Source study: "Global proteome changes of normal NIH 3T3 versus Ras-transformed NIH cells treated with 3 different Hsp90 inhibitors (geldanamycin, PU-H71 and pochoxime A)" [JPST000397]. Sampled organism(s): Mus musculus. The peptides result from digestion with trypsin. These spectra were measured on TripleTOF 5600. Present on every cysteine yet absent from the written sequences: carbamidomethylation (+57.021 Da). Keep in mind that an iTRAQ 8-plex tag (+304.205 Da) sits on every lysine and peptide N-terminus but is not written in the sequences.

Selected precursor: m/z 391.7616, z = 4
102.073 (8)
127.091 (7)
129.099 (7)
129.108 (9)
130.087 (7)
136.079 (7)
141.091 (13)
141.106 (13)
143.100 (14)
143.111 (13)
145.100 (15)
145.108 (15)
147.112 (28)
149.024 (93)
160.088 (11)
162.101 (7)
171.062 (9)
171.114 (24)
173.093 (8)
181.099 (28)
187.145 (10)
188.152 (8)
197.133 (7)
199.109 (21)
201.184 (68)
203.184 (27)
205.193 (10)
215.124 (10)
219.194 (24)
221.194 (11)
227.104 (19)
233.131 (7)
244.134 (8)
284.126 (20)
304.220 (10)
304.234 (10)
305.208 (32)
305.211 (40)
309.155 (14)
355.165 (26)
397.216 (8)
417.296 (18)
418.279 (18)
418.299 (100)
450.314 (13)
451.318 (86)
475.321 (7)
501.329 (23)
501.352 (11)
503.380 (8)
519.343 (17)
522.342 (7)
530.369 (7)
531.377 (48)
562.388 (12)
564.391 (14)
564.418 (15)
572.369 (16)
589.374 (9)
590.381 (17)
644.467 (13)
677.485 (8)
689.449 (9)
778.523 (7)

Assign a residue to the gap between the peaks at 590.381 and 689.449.
With a residue mass of 99.068, valine (V) matches the gap of 99.068.

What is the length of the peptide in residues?
Peptide length = 9 residues.

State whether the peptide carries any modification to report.
None.

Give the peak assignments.
mz,ion
451.318,y1
677.485,y3
418.299,b1
519.343,b2
590.381,b3
689.449,b4
501.329,b2-H2O
572.369,b3-H2O
562.388,a3
305.211,whole tag

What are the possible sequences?
ITAVPTLLK (99%)

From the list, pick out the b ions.
b1, b2, b3 and b4.

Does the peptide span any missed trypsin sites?
Zero.

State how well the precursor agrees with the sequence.
-3.1 ppm, based on a calculated m/z of 391.7628.

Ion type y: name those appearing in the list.
y1 and y3.